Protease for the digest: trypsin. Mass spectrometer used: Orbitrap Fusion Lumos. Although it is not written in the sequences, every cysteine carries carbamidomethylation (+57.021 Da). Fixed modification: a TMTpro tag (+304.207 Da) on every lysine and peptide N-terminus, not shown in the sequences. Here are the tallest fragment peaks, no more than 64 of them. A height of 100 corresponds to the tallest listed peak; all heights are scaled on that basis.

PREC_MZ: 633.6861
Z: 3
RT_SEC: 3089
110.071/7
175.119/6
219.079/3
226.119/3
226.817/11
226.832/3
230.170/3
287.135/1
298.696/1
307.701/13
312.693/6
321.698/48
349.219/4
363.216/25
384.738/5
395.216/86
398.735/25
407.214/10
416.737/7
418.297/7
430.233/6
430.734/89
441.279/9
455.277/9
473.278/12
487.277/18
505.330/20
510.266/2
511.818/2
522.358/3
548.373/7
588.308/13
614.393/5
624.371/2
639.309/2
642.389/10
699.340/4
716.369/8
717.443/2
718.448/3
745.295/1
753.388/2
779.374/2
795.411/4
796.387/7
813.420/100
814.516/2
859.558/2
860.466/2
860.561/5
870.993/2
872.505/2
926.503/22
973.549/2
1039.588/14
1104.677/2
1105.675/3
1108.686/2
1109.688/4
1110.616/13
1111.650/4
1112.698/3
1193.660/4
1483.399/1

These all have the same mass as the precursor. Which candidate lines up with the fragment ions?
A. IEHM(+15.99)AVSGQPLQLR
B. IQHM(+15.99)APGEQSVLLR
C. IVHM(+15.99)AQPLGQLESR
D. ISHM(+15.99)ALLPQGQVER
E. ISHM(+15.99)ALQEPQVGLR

Option D, ISHM(+15.99)ALLPQGQVER. b and y ions with a match: 2 for A, 2 for B, 3 for C, 17 for D and 13 for E.

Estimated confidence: high
Fragment ions: imm(H) at 110.07, y1 at 175.12, internal-M(+15.99)A at 219.08, internal-PQ at 226.12, y2-NH3 at 287.14, b3-H2O++ at 312.69, b3++ at 321.70, b4++ at 395.22, y7++ at 407.21, b1 at 418.30, b5++ at 430.73, b6++ at 487.28, b2 at 505.33, internal-PQGQV at 510.27, y5 at 588.31, a3 at 614.39, internal-PQGQVE at 639.31, b3 at 642.39, y6-NH3 at 699.34, y6 at 716.37, y7-H2O at 795.41, y7-NH3 at 796.39, y7 at 813.42, b5 at 860.47, y8 at 926.50, b6 at 973.55, y9 at 1039.59, y10 at 1110.62, y11-CH4SO at 1193.66